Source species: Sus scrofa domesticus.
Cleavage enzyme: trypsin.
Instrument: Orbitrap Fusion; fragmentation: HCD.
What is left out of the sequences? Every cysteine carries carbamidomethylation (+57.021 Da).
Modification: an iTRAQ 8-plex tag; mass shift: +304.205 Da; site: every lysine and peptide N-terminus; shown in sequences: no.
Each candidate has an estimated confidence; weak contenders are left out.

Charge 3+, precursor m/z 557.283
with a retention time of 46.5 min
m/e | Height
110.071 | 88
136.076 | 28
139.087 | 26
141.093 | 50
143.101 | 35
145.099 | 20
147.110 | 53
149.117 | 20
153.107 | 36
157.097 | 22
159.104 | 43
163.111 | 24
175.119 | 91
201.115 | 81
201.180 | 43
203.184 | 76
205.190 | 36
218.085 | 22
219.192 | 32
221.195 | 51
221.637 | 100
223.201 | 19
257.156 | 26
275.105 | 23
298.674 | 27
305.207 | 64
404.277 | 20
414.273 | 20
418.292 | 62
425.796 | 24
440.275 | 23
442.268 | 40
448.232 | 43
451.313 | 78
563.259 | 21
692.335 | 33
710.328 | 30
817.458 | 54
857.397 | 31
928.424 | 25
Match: HATQAFFDCLR
Certainty: firm, 99%
Could also be: none in contention
Modified residues: only the fixed ones
Theoretical neutral mass: 1668.8349 Da
Matched intensity: 33%
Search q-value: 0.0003
Order taken from the database: T3-Q4, C9-L10
Peak assignments: [(110.07, "imm(H)"), (175.12, "y1"), (221.64, "b1 2+"), (257.16, "b2 2+"), (298.67, "b3-H2O 2+"), (414.27, "a1"), (442.27, "b1"), (448.23, "y3"), (563.26, "y4"), (710.33, "y5"), (857.40, "y6"), (928.42, "y7")]